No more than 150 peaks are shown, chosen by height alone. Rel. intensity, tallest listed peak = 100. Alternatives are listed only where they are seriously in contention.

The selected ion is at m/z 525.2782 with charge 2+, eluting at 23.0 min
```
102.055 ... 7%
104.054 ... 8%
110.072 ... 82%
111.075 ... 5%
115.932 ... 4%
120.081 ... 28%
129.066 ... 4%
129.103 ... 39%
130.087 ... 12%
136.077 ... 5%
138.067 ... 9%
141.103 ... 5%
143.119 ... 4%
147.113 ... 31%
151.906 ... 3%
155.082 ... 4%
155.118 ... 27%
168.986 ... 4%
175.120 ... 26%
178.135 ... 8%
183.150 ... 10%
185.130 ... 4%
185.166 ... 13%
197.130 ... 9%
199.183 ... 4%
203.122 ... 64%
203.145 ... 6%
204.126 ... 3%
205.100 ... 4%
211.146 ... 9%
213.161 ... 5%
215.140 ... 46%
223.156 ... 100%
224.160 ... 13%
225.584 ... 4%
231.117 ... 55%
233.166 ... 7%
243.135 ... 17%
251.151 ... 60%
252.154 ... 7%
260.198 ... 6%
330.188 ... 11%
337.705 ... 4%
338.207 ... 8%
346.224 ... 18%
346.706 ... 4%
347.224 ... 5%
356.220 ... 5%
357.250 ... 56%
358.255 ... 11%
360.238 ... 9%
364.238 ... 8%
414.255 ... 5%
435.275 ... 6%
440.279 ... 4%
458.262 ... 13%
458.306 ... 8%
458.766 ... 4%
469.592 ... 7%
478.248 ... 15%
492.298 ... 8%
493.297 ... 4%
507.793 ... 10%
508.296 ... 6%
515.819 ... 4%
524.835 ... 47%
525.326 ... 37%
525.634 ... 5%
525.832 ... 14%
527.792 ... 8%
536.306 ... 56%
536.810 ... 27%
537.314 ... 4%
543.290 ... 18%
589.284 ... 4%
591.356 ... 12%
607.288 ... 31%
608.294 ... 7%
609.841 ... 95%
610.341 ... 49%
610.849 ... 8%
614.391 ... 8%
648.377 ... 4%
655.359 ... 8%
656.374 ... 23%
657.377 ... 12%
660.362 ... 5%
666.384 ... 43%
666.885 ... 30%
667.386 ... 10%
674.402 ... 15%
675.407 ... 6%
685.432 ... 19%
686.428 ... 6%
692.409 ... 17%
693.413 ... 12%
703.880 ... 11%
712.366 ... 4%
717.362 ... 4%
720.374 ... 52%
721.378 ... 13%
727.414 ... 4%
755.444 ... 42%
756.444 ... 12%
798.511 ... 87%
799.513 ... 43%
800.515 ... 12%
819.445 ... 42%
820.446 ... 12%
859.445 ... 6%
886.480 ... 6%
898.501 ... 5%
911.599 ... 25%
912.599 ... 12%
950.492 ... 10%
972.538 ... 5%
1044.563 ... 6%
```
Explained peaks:
175.120: y1
478.248: y4
607.288: y5
720.374: y6
819.445: y7
950.492: y8
231.117: b2
330.188: b3
543.290: y5-64
589.284: y5-18
656.374: y6-64
755.444: y7-64
886.480: y8-64
203.122: a2
102.055: E immonium
104.054: M immonium
204.126: a2 isotope
608.294: y5 isotope
657.377: y6-64 isotope
721.378: y6 isotope
756.444: y7-64 isotope
820.446: y7 isotope
Suggested sequence: VMVLEVM[Oxidation]GR
Confidence in the match: 0.99
Mods: oxidation on M7; Error: +0.9 ppm; Bond coverage: 6 of 8; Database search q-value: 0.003; Neutral mass: 1048.542 Da

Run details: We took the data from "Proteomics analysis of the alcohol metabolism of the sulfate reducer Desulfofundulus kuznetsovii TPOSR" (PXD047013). Source species: Desulfofundulus sp. TPOSR. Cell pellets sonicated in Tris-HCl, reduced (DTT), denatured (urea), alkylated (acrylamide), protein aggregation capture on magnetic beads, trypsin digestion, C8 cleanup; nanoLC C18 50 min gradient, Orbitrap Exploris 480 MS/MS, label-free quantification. Sample conditions: strain: TPOSR (DSM 110707); genome: GCF_011393055.1; material: cells; treatment: lactate (20 mM) as electron donor; time: mid-exponential phase. Proteins were proteolysed with trypsin. Instrument = Orbitrap Exploris 480; fragmentation = HCD.